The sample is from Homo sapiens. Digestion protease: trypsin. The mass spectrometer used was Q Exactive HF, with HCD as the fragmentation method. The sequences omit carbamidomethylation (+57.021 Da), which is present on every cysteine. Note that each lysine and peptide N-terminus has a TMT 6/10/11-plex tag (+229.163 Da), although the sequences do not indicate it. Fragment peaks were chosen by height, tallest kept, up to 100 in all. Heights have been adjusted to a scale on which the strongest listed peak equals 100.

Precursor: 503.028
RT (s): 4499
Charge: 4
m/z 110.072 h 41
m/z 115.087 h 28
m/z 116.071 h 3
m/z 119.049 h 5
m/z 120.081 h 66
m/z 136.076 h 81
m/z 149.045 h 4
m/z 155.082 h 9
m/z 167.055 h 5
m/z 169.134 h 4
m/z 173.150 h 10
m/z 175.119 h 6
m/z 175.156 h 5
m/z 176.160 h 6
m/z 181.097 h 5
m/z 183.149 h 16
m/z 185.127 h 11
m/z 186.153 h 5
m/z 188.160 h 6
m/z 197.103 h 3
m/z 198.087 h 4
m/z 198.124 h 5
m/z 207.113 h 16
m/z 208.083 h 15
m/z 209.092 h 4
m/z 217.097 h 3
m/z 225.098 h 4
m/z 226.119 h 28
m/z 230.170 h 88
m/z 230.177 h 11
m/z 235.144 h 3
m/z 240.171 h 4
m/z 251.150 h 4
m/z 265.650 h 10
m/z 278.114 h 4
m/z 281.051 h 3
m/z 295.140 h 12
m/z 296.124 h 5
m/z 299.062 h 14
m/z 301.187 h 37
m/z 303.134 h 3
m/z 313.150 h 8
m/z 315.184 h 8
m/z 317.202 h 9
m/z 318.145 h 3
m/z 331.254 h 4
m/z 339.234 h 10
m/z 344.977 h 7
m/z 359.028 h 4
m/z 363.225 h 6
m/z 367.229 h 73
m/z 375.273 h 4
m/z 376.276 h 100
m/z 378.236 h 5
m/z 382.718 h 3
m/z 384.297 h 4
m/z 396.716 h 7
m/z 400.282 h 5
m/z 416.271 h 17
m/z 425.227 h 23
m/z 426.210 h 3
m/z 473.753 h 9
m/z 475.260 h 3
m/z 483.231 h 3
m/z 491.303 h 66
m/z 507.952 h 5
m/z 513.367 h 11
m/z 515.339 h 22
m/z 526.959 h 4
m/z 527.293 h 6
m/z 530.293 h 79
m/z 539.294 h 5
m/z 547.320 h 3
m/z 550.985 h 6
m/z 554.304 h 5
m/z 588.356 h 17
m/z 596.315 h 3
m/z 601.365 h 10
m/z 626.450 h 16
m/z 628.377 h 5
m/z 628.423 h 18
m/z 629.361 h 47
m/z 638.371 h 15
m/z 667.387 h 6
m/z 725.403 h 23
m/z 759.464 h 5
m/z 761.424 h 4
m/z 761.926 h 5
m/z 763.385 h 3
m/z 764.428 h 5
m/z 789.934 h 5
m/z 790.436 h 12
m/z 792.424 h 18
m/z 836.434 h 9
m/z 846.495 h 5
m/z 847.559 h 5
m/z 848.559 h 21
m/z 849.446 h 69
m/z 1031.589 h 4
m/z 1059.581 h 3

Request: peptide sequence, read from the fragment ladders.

At charge 4+, a precursor m/z of 503.028 gives a neutral mass of 2008.083 Da.

y ions, from the C-terminus, starting at water plus a proton (19.018):
y1 376.276: +357.258 = K(+229.16)
y2 491.303: +115.027 = D
y3 638.371: +147.068 = F
y4 725.403: +87.032 = S
Remaining mass between the last y ion and MH+: 1283.69 = a gap, left open

b series, read from the N-terminus, starting from a proton (1.007):
b1 367.229: +366.222 = H with the terminal +229.16
b2 530.293: +163.064 = Y
b3 629.361: +99.068 = V
b4 792.424: +163.063 = Y
b5 849.446: +57.022 = G
b7 1059.581: +210.135 = a gap that may be L/I + P (this step gives no order)

Joining the ladders at b 1059.581 and y 725.403: 225.11 = a gap that may be P + Q (this step gives no order)

The steps fix HYVYG[210.135 Da][225.11 Da]SFDK, where a mass stands for residues that they leave open.

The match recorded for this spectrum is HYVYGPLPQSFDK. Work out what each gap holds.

210.135 = PL (calculated 210.137)
225.11 = PQ (calculated 225.111)
The peptide's calculated mass is 2008.082 Da.

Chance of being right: 99%
Labelled peaks:
376.276 y1
230.170 cleaved tag
136.076 Imm-Y
530.293 b2
367.229 b1
849.446 b5
491.303 y2
120.081 Imm-F
629.361 b3
110.072 Imm-H
226.119 PQ internal
425.227 b5^2+
725.403 y4
792.424 b4
638.371 y3
295.140 PQS-18 internal
265.650 b2^2+
601.365 a3
339.234 a1
155.082 GP internal
836.434 y5-17
473.753 b6^2+
315.184 b3^2+
313.150 PQS internal
396.716 b4^2+
764.428 a4
198.124 PQ-28 internal
1031.589 a7
318.145 YGP internal
1059.581 b7